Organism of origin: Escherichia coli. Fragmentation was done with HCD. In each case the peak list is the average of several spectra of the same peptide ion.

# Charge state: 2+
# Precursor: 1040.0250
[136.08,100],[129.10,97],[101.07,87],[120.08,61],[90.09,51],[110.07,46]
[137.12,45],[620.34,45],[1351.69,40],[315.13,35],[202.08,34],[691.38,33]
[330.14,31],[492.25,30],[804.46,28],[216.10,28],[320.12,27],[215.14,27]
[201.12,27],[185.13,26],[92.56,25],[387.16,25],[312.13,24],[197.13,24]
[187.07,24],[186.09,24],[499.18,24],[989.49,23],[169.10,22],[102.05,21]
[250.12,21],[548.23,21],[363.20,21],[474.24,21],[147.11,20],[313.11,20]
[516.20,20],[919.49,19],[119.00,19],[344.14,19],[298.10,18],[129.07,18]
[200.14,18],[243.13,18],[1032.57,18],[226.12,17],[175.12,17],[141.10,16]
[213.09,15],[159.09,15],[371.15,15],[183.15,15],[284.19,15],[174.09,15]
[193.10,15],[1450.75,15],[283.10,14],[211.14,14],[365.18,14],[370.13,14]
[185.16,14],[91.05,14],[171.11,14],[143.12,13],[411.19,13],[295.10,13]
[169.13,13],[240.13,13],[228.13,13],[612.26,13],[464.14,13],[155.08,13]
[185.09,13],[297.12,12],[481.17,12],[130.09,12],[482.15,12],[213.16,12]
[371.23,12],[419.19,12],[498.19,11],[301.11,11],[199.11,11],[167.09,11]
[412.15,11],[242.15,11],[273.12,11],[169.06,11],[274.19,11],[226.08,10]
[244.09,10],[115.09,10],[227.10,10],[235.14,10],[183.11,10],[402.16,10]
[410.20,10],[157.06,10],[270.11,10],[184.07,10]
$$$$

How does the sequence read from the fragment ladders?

Given a precursor m/z of 1040.0250 and a charge of 2+, the neutral mass equals 2078.035 Da.

Reading the y ions from the C-terminus, with water plus a proton (19.018) as the start:
y1 147.11: +128.09 = K
y2 250.12: +103.01 = C
y3 363.20: +113.08 = L/I
y4 492.25: +129.05 = E
y5 620.34: +128.09 = K
y6 691.38: +71.04 = A
y7 804.46: +113.08 = L/I
y8 919.49: +115.03 = D
y9 1032.57: +113.08 = L/I
y(n) 1351.69: +319.12 = a gap (residues unknown)
y(n) 1450.75: +99.06 = V
From the last y ion to the whole peptide (MH+): 628.29 = a gap (residues unknown)

The b series is read from the N-terminus and starts from a proton (1.007):
b2 202.08: +201.07 = possibly N + S (order not shown)
b3 330.14: +128.06 = Q
b4 387.16: +57.02 = G
b5 516.20: +129.04 = E

From b 516.20, y 1450.75 and the neutral mass: 113.10 = L/I

Together the steps give (201.07 Da)QGELV(319.12 Da)LDLAKELCK, with each open stretch written as its mass. Read L as L or I.

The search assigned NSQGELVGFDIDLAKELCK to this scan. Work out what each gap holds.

NS weighs 201.075, for the gap of 201.07.
GFD weighs 319.117, for the gap of 319.12.
Total: 2078.035 Da calculated, 2078.035 Da from the precursor.

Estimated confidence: 0.99
Marked peaks: 129.10 is y1-H2O | 101.07 is immonium Q | 120.08 is immonium F | 620.34 is y5 | 1351.69 is y12 | 315.13 is internal-QGE | 202.08 is b2 | 691.38 is y6 | 330.14 is b3 | 492.25 is y4 | 804.46 is y7 | 320.12 is internal-GFD | 387.16 is b4 | 312.13 is b3-H2O | 499.18 is b5-NH3 | 102.05 is immonium E | 250.12 is y2 | 363.20 is y3 | 474.24 is y4-H2O | 147.11 is y1 | 313.11 is b3-NH3 | 516.20 is b5 | 919.49 is y8 | 344.14 is internal-DID | 1032.57 is y9 | 174.09 is a2 | 1450.75 is y13 | 370.13 is b4-NH3 | 612.26 is b6-NH3 | 297.12 is internal-QGE-H2O | 130.09 is y1-NH3 | 371.23 is internal-KEL | 419.19 is internal-VGFD | 498.19 is b5-H2O | 273.12 is internal-SQG | 402.16 is internal-SQGE | 184.07 is b2-H2O